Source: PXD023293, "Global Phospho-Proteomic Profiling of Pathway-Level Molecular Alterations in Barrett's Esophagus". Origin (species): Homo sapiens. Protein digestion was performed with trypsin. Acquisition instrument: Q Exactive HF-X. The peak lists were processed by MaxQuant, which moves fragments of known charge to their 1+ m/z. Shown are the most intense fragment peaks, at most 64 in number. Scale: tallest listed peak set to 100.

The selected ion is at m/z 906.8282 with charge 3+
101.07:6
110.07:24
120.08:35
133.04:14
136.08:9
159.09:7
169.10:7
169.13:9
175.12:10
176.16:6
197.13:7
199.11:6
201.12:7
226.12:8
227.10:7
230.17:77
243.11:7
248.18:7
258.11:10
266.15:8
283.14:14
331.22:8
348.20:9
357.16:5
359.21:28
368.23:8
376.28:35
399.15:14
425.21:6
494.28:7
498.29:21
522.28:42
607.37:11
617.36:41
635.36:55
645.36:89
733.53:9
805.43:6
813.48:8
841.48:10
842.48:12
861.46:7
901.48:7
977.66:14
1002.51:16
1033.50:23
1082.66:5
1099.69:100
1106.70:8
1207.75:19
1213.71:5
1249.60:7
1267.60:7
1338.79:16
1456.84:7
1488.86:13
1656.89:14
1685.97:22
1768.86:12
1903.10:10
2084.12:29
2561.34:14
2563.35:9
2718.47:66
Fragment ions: y1 (376.28) | y2 (733.53) | y4 (977.66) | y5 (1106.70) | y6 (1207.75) | y7 (1338.79) | y10 (1685.97) | y14 (2084.12) | b1 (359.21) | b2 (522.28) | b3 (635.36) | b5 (861.46) | b7 (1033.50) | b9 (1267.60) | b9-H2O (1249.60) | a1 (331.22) | a2 (494.28) | a3 (607.37) | prec (2718.47) | int(PEGD) (399.15) | Imm-F (120.08) | Imm-Y (136.08) | intact tag (230.17)
Suggested sequence: [TMT6plex]-EYLPEGDFSIMTEMLK[TMT6plex]K[TMT6plex] - 0.99
Modified residues: a TMT 6/10/11-plex tag on the N-terminus, a TMT 6/10/11-plex tag on K16 and a TMT 6/10/11-plex tag on K17
Molecular formula: C115[13C]12H203N22[15N]3O35S2
Intensity explained: 48%
Protein match: Wings apart-like protein homolog (WAPL, Q7Z5K2)
Position in protein: 1145-1161
Taxon: Homo sapiens